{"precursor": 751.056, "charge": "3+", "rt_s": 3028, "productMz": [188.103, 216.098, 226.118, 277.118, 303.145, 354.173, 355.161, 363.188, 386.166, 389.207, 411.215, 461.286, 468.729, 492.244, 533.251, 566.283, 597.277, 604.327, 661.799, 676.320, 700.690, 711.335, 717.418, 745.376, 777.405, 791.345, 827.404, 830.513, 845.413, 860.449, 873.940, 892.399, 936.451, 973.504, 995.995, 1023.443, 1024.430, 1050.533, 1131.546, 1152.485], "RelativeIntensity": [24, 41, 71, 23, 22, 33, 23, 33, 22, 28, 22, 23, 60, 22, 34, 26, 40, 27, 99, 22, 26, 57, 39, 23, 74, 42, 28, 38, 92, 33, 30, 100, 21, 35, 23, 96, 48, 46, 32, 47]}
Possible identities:
1) RLGVEHEDEQEVILIQTDK, 99%
Modified residues: none | Theoretical neutral mass: 2250.1492 Da | Intensity explained: 28% | Bonds covered: 9 of 18 | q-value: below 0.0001 | Protein: CWF19-like protein 2 (Cwf19l2, Q8BG79) | Position in protein: 528-546 | Organism: Mus musculus | Neutral mass: 2250.146 Da | Order not shown by the fragments: R1-E7, I15-Q16, T17-K19
Annotated peaks:
* 363.188 = y3
* 604.327 = y5
* 717.418 = y6
* 411.215 = b7(2+)
* 936.451 = b8
* 468.729 = b8(2+)
* 533.251 = b9(2+)
* 597.277 = b10(2+)
* 661.799 = b11(2+)
* 711.335 = b12(2+)
* 745.376 = prec-NH3(3+)
Probably mixed in: GGSFEMTDDDSAIR [z=2] - y6 676.320, y8 892.399, y9 1023.443, y10 1152.485

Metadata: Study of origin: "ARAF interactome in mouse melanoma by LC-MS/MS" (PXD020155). The sample was prepared from Mus musculus. Recorded for this sample: strain: NRAS-mutated mouse melanoma cells; material: cultured melanoma cells; medium: HAM F-12 with 10% fetal bovine serum; extract: anti-ARAF immunoprecipitation, on-bead tryptic digest. Proteolysis: trypsin. Measured on Q Exactive HF-X (HCD).